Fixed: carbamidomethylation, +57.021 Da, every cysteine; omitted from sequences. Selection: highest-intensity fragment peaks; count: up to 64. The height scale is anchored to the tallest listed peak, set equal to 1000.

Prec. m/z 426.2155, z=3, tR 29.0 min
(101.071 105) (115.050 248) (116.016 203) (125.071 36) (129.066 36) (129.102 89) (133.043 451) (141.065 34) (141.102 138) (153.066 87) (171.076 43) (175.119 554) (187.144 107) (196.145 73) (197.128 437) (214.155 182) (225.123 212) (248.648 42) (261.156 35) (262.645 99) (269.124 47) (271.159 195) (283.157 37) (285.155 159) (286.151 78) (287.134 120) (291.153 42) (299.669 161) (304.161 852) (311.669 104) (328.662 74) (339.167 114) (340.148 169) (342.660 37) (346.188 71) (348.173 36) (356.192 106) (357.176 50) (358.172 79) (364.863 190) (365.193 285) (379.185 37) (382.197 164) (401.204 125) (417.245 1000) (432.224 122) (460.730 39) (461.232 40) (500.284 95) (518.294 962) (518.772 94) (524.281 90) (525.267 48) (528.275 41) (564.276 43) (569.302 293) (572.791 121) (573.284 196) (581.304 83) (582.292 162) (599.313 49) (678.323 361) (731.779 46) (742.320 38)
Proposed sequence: QLDK[GG]CTIER
Match probability: 99%
Mods: a diglycine remnant of ubiquitin on K4
Chemical formula: C51H89N17O19S
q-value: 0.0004
Peak assignments:
| m/z | ion |
|---|---|
| 175.12 | y1 |
| 304.16 | y2 |
| 417.25 | y3 |
| 518.29 | y4 |
| 678.32 | y5 |
| 460.73 | y6(2+) |
| 357.18 | b3 |
| 599.31 | b4 |
| 286.15 | y2-H2O |
| 287.13 | y2-NH3 |
| 500.28 | y4-H2O |
| 225.12 | b2-NH3 |
| 339.17 | b3-H2O |
| 340.15 | b3-NH3 |
| 581.30 | b4-H2O |
| 582.29 | b4-NH3 |
| 291.15 | b4-H2O(2+) |
| 742.32 | b5-NH3 |
| 101.07 | a1 |
| 214.16 | a2 |
| 358.17 | internal DK[GG] |
| 133.04 | imm C(cam) |
| 461.23 | y6(2+)+i |

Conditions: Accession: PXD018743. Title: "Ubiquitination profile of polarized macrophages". Organism of origin: Mus musculus. The digest was prepared with trypsin. Note that the data were acquired on Q Exactive with HCD fragmentation.